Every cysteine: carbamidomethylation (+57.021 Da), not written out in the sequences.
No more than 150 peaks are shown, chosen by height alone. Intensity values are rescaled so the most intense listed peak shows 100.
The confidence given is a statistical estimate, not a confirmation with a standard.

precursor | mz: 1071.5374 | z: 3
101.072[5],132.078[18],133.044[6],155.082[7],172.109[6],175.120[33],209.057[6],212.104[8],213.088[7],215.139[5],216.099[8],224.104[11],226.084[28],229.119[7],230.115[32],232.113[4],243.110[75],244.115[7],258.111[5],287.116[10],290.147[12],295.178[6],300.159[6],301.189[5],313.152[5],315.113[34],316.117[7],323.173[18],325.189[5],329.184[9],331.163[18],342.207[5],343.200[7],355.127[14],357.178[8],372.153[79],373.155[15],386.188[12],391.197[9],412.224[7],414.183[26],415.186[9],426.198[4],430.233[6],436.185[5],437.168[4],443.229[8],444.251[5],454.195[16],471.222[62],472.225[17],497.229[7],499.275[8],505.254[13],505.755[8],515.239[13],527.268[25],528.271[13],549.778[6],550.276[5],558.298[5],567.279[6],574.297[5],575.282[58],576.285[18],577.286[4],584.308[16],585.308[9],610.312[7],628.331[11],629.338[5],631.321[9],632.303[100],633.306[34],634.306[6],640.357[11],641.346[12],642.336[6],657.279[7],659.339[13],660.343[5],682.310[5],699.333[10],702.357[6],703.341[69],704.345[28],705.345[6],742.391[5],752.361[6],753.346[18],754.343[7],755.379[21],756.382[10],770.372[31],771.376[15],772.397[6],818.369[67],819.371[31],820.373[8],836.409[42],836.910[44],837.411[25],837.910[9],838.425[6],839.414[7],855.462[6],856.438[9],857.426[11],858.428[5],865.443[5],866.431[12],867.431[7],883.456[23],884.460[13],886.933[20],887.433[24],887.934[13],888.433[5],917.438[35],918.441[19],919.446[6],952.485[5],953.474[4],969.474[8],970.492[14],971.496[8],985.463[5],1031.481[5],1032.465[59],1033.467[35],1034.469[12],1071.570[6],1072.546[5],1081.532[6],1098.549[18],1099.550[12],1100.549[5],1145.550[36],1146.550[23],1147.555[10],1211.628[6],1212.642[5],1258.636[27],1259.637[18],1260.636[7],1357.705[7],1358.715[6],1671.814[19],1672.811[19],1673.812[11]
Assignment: NQEVIDAISGAITQTPGCVLLDVDAGPSTN(+0.98)R
ID confidence: near certain
Precursor mass error: +7.4 ppm; Backbone bonds with an ion: 24 of 30; From protein: Formimidoyltransferase-cyclodeaminase (FTCD, O95954); Species: Homo sapiens; Measured neutral mass: 3211.590 Da; Order not shown by the fragments: N1-Q2, G10-A11, T13-Q14, P16-C18, P27-S28
Matched peaks: 101.072 (immonium Q) | 133.044 (immonium C(cam)) | 155.082 (PG internal) | 175.120 (y1) | 212.104 (TQ-H2O internal) | 215.139 (IT internal) | 216.099 (SGA internal) | 226.084 (b2-NH3) | 229.119 (EV internal) | 230.115 (TQ internal) | 243.110 (b2) | 244.115 (b2 isotope) | 258.111 (QE internal) | 290.147 (y2) | 300.159 (IDA internal) | 313.152 (AGPS internal) | 315.113 (PGC internal) | 316.117 (PGC internal isotope) | 325.189 (ITQ-H2O internal) | 329.184 (AISG internal) | 331.163 (TQT internal) | 342.207 (EVI internal) | 343.200 (ITQ internal) | 355.127 (b3-NH3) | 357.178 (QEV internal) | 372.153 (b3) | 373.155 (b3 isotope) | 391.197 (y3) | 414.183 (PGCV internal) | 415.186 (PGCV internal isotope) | 443.229 (a4) | 444.251 (ITQT internal) | 454.195 (b4-NH3) | 471.222 (b4) | 472.225 (b4 isotope) | 527.268 (PGCVL internal) | 528.271 (PGCVL internal isotope) | 567.279 (b5-NH3) | 575.282 (y5) | 576.285 (y5 isotope) | 577.286 (y5 2nd isotope) | 584.308 (b5) | 585.308 (b5 isotope) | 632.303 (y6) | 633.306 (y6 isotope) | 634.306 (y6 2nd isotope) | 640.357 (PGCVLL internal) | 682.310 (b6-NH3) | 699.333 (b6) | 703.341 (y7) | 704.345 (y7 isotope) | 705.345 (y7 2nd isotope) | 752.361 (b7-H2O) | 753.346 (b7-NH3) | 754.343 (b7-NH3 isotope) | 770.372 (b7) | 771.376 (b7 isotope) | 818.369 (y8) | 819.371 (y8 isotope) | 820.373 (y8 2nd isotope) | 836.409 (y16++) | 836.910 (y16++ isotope) | 837.411 (y16++ 2nd isotope) | 837.910 (y16++ 3rd isotope) | 855.462 (a8) | 865.443 (b8-H2O) | 866.431 (b8-NH3) | 867.431 (b8-NH3 isotope) | 883.456 (b8) | 884.460 (b8 isotope) | 886.933 (y17++) | 887.433 (y17++ isotope) | 887.934 (y17++ 2nd isotope) | 888.433 (y17++ 3rd isotope) | 917.438 (y9) | 918.441 (y9 isotope) | 919.446 (y9 2nd isotope) | 952.485 (b9-H2O) | 970.492 (b9) | 971.496 (b9 isotope) | 1032.465 (y10) | 1033.467 (y10 isotope) | 1034.469 (y10 2nd isotope) | 1081.532 (b11-NH3) | 1098.549 (b11) | 1099.550 (b11 isotope) | 1100.549 (b11 2nd isotope) | 1145.550 (y11) | 1146.550 (y11 isotope) | 1147.555 (y11 2nd isotope) | 1211.628 (b12) | 1212.642 (b12 isotope) | 1258.636 (y12) | 1259.637 (y12 isotope) | 1260.636 (y12 2nd isotope) | 1357.705 (y13) | 1358.715 (y13 isotope) | 1671.814 (y16) | 1672.811 (y16 isotope) | 1673.812 (y16 2nd isotope)

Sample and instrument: Species of origin: Homo sapiens. Recorded for this sample: method: Q Exactive, LC-MS/MS. Digestion: trypsin. Acquired with HCD fragmentation.